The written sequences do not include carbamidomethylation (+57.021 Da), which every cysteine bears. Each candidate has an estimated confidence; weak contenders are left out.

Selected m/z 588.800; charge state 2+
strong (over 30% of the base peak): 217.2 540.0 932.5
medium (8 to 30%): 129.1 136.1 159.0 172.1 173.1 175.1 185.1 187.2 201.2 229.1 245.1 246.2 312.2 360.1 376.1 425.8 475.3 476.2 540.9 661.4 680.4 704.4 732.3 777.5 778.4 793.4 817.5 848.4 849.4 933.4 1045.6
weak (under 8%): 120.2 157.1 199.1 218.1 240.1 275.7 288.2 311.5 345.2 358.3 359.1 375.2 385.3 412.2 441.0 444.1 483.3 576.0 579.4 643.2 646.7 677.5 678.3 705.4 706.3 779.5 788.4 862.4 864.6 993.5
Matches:
1. MIDIDLTEAR - 99%
Modified residues: none; Molecular formula: C49H85N13O18S; Theoretical neutral mass: 1175.5856 Da; Explained intensity: 43%; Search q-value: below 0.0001; Species: Mycolicibacterium smegmatis; Observed mass: 1175.585 Da
Fragment assignments: y1-H2O = 157.1 | y1 = 175.1 | a2 = 217.2 | y2-NH3 = 229.1 | b2 = 245.1 | y2 = 246.2 | b3 = 360.1 | y3 = 375.2 | y4 = 476.2 | y6 = 704.4 | y6 isotope = 705.4 | y7 = 817.5 | y8 = 932.5 | y8 isotope = 933.4 | y9 = 1045.6

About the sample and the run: Biological source: Mycolicibacterium smegmatis. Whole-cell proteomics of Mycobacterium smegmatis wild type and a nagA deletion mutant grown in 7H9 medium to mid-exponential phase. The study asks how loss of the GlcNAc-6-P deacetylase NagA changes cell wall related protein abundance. The digesting enzyme was trypsin. Tandem mass spectra were obtained on Orbitrap Fusion. Fragments were measured at unit resolution, so match them within 0.5 m/z.